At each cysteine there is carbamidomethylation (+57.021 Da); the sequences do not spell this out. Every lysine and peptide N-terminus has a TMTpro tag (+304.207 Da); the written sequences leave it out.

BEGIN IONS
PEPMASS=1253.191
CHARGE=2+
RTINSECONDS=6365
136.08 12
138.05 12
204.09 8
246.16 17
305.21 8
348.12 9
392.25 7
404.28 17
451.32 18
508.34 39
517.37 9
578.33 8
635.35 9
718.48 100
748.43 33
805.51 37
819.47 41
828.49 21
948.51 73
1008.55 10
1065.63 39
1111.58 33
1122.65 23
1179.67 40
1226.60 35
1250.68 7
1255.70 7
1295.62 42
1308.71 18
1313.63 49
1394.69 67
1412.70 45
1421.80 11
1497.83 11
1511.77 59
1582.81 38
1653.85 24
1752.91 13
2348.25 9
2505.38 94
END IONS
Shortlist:
1) VLSTSTDLEAAVADALLLGDAR | good, 90%
Modifications: only the fixed ones
Chemical formula: C102[13C]7H186N26[15N]2O38
Monoisotopic mass: 2504.3658 Da
Backbone bonds with an ion: 6 of 21
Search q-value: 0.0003
Observed mass: 2504.367 Da
Assigned peaks: y(2) = 246.16; whole tag = 305.21; b(1) = 404.28; b(2) = 517.37; y(8) = 828.49; b(7) = 1008.55; b(9) = 1250.68; y(13) = 1255.70; y(15) = 1497.83; p = 2505.38

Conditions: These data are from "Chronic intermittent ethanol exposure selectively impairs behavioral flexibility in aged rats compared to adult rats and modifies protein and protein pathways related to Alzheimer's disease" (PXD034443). organism=Rattus norvegicus. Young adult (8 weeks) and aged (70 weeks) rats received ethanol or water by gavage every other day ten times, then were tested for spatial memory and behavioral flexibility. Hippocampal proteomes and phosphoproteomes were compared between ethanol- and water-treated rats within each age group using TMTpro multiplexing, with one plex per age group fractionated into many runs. Sample conditions: material: hippocampus; time: aged (70 weeks old at start); tmt mix: ethanol gavage and water gavage rats; fraction: 2. The proteins were cleaved with trypsin. Spectra from Q Exactive HF.